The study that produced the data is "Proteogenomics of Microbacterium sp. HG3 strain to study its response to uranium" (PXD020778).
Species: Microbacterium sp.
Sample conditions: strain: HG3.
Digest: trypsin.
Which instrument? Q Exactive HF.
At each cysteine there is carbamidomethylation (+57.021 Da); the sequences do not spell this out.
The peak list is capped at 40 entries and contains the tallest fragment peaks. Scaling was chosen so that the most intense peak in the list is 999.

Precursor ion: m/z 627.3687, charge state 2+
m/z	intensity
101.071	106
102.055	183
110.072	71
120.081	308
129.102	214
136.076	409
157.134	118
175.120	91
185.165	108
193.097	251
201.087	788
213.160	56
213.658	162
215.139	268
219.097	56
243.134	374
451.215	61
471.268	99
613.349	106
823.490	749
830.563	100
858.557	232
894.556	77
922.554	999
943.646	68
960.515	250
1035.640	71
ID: RPM(ox)IVPLVIEA
Probability: 90%
Alternatives: n/a
PTMs: oxidation on M3 | Formula: C57H100N14O15S | Precursor mass error: +1.2 ppm | Cleavages seen: 4 of 10 | Precursor neutral mass: 1252.723 Da | Stretches of unproven order: R1-V5, P6-L7, E10-A11
Peak assignments:
102.06: Imm-E
185.17: int. IV-CO
201.09: y2-H2O
213.16: int. IV
215.14: int. IE-CO
219.10: y2
243.13: int. IE
613.35: b5
823.49: b7
858.56: b8-CH4SO
894.56: a8
922.55: b8
1035.64: b9